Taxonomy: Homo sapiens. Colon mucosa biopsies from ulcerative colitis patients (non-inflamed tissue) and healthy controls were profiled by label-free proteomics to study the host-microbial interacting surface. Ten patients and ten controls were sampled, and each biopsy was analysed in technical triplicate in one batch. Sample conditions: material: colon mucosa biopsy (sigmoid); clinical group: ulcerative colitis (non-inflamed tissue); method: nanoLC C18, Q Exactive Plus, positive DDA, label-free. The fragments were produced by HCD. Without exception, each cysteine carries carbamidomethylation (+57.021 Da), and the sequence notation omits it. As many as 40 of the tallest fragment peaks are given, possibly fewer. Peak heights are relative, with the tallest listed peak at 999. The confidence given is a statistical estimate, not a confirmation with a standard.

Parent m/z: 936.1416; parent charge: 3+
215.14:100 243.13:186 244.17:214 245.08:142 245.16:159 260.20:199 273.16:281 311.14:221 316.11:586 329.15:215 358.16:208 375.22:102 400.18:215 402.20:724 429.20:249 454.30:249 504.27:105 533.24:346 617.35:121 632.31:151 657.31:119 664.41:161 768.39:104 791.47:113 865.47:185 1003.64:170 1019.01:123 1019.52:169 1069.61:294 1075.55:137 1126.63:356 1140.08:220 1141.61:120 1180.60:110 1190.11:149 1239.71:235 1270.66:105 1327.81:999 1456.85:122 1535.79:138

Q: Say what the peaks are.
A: 260.20 y_2+, 375.22 y_3+, 504.27 y_4+, 617.35 y_5+, 865.47 y_7+, 1141.61 y_9+, 1270.66 y_10+, 1535.79 y_12+, 768.39 y_12++, 1019.01 y_17++, 1075.55 y_18++, 1140.08 y_19++, 316.11 b_3+, 429.20 b_4+, 657.31 b_6+, 1180.60 y_20-H2O++, 358.16 int(DEL), 1019.52 y_17++ isotope

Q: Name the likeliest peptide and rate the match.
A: ADELVELSTALEHQEYITFLEDLK
Reliability: 0.99
Other possibilities: -

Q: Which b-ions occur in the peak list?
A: b3, b4 and b6.

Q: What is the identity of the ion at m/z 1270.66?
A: That's y_10+ at m/z 1270.66, in other words the last 10 residues (EYITFLEDLK), charge 1+.